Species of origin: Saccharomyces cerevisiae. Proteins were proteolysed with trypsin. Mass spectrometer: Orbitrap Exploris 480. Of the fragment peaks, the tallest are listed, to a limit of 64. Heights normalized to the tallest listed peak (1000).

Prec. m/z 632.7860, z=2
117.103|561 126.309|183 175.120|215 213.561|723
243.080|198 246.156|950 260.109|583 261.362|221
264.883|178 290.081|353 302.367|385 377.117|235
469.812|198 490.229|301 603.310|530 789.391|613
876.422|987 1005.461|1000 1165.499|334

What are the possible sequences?
VC[Carbamidomethyl]ESWIEDAR (confident, 99%)

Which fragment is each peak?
[(1005.461, "y(8)"), (876.422, "y(7)"), (246.156, "y(2)"), (789.391, "y(6)"), (260.109, "b(2)"), (603.310, "y(5)"), (290.081, "int(C[Carbamidomethyl]E)"), (1165.499, "y(9)"), (490.229, "y(4)"), (175.120, "y(1)")]

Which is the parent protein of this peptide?
MICOS complex subunit MIC60 (MIC60, P36112), residues 512 to 521.

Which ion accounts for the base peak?
The peak at m/z 1005.461 belongs to y(8), i.e. the last 8 residues (ESWIEDAR), charge 1+.

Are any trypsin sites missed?
Missed sites: 0.